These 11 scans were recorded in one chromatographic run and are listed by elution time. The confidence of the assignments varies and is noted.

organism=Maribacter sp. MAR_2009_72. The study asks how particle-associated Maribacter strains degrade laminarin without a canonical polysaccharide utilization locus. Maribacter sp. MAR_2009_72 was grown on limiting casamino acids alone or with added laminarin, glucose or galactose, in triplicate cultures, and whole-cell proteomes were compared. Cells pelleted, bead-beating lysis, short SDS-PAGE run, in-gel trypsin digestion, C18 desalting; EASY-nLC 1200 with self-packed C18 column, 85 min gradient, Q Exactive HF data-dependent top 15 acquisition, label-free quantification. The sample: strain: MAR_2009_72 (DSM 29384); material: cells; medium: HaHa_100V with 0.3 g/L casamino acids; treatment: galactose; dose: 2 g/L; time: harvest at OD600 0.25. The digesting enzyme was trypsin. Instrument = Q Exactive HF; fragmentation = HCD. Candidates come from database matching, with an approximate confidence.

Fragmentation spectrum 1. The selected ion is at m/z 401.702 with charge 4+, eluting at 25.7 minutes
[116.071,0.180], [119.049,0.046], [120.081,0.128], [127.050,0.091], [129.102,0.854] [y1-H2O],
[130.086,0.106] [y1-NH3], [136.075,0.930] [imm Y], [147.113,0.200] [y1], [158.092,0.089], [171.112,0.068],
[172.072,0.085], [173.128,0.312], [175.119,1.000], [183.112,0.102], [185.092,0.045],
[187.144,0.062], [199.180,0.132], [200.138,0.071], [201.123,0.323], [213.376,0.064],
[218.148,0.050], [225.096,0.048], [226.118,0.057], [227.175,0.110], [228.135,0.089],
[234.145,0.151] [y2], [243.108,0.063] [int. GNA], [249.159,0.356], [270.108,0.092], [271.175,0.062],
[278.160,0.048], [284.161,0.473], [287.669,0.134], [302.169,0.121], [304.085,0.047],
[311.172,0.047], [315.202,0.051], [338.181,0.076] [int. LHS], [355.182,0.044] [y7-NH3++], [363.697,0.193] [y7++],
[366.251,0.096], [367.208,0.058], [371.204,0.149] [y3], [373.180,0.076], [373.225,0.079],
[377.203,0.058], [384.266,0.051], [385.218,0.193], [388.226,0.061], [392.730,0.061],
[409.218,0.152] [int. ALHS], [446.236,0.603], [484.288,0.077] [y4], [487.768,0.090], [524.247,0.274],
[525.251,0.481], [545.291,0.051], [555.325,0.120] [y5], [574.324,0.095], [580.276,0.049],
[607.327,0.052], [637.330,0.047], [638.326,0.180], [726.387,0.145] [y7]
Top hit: NDNKEYIGNALHSK as its M+1 isotope (high, 85%); else something else (very low, 15%)
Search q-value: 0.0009

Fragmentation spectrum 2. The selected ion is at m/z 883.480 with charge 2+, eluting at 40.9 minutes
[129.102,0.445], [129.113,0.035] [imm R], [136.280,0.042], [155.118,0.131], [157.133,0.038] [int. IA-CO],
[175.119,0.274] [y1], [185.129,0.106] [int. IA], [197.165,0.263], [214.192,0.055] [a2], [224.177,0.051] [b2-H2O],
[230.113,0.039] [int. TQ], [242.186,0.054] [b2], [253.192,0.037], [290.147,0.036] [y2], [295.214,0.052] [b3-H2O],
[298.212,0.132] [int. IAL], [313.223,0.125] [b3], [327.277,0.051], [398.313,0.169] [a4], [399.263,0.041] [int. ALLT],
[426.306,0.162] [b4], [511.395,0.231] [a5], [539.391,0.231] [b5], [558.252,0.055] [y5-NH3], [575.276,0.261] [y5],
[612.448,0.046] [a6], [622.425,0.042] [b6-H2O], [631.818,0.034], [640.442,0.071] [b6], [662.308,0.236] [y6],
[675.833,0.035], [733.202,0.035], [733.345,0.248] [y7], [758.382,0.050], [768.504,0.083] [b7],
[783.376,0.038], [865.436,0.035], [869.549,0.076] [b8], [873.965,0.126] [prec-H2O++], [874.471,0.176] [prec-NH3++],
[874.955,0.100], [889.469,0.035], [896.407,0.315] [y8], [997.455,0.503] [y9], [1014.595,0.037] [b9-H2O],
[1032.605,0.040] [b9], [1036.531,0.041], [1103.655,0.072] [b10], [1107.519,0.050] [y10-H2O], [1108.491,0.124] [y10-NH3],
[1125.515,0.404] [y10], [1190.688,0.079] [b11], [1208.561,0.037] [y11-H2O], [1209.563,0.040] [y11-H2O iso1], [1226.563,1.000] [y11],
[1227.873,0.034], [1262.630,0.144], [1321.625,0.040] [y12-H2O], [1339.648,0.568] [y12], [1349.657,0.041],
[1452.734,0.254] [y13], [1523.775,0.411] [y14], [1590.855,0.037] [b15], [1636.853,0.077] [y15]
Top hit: KIALLTQTYASPSTDR as its M+1 isotope (very high, 99%)
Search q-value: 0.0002

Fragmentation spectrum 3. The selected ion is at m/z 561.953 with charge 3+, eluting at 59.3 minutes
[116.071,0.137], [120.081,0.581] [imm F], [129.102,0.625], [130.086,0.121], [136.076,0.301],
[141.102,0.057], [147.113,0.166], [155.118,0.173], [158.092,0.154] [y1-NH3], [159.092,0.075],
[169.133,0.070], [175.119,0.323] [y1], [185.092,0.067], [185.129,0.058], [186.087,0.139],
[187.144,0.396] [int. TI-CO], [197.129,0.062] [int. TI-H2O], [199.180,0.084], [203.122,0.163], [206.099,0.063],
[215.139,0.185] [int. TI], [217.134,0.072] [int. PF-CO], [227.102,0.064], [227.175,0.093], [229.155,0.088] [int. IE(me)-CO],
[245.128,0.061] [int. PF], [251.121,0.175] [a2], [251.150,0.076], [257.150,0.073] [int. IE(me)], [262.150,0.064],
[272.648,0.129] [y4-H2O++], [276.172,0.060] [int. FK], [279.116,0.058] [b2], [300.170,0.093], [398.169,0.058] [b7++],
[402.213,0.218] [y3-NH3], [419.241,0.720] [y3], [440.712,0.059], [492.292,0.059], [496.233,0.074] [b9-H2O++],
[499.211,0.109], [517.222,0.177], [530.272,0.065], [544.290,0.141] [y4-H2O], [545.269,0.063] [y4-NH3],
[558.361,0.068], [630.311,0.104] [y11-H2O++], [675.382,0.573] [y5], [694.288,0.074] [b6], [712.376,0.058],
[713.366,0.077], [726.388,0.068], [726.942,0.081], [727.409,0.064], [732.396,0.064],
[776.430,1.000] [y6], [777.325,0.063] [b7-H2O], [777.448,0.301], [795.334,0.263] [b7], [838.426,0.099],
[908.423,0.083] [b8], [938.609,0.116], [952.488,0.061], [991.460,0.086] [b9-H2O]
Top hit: MFKDGDTITIE(me)PFR (high, 90%)
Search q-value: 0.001

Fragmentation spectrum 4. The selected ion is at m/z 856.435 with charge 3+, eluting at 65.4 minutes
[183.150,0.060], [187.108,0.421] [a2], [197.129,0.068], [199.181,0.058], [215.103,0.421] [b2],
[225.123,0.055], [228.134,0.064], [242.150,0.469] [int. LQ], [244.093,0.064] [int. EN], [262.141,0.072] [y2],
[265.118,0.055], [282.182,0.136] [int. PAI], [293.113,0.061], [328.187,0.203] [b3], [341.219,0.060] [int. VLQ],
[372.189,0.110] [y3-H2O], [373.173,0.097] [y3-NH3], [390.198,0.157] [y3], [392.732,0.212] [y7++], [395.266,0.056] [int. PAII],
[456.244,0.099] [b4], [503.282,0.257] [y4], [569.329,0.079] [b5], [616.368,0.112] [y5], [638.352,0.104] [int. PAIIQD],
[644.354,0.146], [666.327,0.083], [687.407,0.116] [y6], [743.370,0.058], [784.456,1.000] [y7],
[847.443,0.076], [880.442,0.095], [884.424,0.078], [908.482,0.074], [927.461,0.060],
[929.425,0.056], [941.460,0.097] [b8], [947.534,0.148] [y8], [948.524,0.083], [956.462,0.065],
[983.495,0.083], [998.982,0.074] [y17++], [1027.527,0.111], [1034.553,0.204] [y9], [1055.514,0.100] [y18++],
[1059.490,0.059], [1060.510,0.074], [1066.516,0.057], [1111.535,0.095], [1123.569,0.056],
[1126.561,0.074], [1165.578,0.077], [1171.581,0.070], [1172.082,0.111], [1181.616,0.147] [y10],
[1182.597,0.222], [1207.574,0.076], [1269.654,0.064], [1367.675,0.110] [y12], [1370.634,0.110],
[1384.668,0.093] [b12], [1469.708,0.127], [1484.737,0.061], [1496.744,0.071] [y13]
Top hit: DVLQLENEKEGEFSYPAIIQDK as its M+2 isotope (very high, 99%)
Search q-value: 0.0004

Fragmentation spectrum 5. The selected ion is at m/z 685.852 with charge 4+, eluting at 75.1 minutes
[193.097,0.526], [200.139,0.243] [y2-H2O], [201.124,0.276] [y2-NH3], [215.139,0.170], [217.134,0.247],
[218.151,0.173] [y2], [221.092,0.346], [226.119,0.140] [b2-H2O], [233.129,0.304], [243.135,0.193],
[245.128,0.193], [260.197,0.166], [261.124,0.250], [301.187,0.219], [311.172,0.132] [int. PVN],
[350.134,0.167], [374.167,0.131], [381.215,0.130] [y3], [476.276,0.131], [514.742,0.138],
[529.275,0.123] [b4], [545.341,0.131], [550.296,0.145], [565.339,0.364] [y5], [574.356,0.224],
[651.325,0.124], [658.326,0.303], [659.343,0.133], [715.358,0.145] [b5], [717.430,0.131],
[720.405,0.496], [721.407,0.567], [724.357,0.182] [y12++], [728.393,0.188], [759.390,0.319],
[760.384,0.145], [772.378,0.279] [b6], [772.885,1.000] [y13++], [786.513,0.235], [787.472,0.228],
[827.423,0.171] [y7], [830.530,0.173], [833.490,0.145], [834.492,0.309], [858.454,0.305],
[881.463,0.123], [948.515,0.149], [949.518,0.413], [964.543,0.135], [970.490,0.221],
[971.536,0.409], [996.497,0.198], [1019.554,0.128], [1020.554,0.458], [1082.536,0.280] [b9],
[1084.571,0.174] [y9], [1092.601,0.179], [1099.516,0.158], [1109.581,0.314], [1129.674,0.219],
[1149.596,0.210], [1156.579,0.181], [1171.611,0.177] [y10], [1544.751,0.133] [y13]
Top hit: DKVWWGPVNIPFESEKFDALYAK as its M+1 isotope (very high, 99%)
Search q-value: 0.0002

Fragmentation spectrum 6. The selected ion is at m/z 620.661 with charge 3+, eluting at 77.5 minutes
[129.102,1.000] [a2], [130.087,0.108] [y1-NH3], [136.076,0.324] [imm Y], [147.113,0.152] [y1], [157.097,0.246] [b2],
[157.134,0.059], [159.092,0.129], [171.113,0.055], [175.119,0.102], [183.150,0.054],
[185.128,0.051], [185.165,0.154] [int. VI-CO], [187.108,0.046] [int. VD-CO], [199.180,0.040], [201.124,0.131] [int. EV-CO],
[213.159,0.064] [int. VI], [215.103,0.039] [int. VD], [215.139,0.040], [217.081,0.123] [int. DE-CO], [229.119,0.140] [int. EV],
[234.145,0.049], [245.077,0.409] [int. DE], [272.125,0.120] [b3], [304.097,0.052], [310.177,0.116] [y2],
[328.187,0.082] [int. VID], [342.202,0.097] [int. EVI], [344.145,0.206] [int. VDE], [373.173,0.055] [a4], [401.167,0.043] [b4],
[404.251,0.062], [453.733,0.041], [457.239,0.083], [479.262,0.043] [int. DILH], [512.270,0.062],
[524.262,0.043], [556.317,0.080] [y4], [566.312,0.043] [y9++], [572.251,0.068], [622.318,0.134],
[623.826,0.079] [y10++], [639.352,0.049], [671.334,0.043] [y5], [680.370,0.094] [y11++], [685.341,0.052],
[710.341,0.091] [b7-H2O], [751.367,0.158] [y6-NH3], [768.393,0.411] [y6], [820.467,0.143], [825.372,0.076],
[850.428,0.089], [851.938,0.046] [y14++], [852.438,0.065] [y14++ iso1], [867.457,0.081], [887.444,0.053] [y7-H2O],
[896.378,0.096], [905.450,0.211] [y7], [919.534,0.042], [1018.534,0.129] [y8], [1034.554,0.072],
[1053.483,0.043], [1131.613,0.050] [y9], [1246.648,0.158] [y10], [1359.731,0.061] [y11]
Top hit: GVDEVIDILHPDVFYK as its M+1 isotope (very high, 99%)
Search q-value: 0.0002

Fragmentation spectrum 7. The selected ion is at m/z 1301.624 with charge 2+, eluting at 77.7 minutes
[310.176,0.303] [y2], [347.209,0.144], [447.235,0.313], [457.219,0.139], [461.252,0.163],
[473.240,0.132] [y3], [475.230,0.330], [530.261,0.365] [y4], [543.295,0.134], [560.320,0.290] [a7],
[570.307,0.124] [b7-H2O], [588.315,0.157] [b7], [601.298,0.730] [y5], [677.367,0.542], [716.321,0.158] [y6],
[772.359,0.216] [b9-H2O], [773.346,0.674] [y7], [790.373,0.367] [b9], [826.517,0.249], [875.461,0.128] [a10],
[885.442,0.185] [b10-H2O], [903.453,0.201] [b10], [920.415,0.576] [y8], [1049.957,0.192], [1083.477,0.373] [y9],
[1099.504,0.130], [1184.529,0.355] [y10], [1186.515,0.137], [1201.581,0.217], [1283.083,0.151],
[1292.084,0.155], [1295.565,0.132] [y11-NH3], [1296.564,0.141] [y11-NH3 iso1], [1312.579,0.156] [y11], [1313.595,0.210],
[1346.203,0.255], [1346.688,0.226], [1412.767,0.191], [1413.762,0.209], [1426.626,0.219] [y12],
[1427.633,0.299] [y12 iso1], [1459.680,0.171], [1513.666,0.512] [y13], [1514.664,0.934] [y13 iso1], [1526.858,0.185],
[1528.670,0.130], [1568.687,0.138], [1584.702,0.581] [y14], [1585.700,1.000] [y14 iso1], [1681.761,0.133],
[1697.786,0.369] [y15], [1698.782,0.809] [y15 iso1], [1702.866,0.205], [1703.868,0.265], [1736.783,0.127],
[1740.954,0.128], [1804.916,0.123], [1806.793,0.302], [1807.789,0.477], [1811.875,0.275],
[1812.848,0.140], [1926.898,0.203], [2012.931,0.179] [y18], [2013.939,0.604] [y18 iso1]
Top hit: IGGFGGVSDILASNQTYFGDAGYYK as its M+2 isotope (very high, 99%)
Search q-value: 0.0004

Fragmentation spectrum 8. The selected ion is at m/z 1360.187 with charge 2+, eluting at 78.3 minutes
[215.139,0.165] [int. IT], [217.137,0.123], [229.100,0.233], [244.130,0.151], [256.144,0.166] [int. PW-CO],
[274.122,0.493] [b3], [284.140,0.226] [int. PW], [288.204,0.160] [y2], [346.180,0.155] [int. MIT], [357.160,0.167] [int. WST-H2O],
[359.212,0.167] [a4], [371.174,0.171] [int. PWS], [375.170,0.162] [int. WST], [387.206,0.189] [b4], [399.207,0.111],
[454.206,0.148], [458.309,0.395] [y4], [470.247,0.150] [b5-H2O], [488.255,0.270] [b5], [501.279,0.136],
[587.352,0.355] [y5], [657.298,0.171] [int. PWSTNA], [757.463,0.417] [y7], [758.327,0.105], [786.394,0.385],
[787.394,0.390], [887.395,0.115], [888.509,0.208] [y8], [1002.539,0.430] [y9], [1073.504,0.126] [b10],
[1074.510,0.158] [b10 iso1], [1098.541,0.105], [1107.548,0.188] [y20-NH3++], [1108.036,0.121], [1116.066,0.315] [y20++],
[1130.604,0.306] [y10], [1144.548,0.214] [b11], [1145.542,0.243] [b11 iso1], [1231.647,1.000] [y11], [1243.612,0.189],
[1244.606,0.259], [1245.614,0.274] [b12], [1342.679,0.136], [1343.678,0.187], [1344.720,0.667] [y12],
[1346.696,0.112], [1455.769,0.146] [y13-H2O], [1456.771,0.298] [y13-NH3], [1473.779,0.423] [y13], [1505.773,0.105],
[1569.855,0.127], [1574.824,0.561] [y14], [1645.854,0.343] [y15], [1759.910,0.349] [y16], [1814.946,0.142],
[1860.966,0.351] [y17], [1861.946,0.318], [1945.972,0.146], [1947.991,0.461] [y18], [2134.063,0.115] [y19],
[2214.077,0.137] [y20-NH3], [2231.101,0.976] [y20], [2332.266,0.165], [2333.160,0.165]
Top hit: AAMITPWSTNATEITQNMGIEGIIR as its M+1 isotope (very high, 99%)
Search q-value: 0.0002

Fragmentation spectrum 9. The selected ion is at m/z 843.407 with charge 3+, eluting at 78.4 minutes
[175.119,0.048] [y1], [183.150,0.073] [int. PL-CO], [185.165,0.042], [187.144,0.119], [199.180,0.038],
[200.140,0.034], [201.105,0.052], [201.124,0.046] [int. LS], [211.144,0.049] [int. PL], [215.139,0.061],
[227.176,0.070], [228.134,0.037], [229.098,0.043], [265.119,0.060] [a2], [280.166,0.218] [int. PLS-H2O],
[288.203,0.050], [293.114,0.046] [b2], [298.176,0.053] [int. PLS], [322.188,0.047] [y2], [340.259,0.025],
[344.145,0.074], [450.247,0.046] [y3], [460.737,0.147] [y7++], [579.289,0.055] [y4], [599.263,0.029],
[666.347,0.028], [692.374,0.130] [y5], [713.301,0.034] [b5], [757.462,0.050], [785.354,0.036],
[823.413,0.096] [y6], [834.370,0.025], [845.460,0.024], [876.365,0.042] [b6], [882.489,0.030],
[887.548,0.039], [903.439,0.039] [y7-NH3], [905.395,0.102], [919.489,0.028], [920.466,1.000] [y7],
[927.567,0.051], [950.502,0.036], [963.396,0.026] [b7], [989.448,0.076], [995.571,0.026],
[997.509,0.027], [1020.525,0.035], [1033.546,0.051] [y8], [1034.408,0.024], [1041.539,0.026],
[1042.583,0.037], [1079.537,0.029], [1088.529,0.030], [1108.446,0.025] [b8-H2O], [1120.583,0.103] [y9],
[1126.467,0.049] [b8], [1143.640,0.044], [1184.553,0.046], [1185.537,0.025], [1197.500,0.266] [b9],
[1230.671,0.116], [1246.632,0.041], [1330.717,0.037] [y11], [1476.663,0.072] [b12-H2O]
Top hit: YEPWHYSYAPLSIPMLEQFR as its M+1 isotope (very high, 99%)
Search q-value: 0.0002

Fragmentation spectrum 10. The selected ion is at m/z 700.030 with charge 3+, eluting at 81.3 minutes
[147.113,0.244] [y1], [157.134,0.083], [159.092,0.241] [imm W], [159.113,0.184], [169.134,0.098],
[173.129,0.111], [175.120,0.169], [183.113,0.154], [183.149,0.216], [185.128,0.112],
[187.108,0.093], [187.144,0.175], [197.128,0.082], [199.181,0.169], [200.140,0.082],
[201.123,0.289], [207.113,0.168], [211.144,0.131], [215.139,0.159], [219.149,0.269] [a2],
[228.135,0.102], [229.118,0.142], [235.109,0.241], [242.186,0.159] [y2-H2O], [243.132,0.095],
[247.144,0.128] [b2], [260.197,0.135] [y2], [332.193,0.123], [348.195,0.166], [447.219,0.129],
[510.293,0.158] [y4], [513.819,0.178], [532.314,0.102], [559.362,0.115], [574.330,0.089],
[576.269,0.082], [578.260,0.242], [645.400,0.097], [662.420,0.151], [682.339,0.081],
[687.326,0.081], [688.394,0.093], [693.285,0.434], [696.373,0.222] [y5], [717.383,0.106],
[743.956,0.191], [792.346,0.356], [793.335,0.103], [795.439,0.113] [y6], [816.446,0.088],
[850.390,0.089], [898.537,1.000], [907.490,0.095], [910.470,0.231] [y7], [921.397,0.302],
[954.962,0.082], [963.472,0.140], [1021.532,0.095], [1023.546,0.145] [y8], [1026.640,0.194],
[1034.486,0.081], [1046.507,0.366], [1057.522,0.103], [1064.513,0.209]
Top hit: VFPISNWTELDVWSYIK as its M+1 isotope (very high, 98%)
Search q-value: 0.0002

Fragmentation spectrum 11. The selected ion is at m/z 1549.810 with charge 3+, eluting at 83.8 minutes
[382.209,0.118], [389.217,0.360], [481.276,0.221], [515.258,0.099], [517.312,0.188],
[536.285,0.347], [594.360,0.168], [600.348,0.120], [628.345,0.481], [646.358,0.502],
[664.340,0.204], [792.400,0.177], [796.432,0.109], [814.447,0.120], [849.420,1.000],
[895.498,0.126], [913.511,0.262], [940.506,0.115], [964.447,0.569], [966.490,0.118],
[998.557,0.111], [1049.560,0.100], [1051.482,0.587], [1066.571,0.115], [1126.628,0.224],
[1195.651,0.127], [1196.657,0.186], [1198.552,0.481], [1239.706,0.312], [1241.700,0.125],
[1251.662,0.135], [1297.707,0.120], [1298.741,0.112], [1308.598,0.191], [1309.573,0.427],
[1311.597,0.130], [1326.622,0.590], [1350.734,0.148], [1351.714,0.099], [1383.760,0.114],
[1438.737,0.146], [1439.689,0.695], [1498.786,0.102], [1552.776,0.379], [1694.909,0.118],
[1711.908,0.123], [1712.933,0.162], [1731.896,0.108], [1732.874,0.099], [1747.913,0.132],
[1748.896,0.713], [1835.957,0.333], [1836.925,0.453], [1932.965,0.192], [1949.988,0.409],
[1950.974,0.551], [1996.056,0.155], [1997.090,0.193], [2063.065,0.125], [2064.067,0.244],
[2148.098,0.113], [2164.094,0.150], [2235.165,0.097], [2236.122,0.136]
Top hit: unassigned